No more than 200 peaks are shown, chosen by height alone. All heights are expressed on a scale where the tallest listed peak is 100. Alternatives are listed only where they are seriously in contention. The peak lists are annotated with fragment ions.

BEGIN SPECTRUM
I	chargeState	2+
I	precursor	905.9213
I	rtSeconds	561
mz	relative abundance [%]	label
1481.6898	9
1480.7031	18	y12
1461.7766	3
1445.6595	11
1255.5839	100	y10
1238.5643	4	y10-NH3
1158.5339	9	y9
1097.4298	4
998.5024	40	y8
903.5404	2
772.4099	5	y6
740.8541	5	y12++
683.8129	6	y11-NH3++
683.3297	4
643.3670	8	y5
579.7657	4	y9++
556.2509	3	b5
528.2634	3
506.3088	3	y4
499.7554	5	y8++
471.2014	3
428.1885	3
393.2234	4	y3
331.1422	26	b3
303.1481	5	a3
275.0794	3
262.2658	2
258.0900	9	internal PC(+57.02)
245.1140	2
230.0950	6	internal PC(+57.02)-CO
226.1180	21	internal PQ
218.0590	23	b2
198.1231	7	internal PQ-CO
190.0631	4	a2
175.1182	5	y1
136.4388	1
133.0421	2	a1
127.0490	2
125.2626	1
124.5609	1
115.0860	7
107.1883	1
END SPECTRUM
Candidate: C(+57.02)GLPQPC(+57.02)PEEHLAFR [near certain]
Calculated mass: 1809.8291 Da | Neutral mass: 1809.828 Da

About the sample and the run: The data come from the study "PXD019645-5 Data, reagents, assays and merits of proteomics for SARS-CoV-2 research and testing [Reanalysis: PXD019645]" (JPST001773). Digestion: trypsin. Acquisition instrument: Orbitrap Fusion Lumos.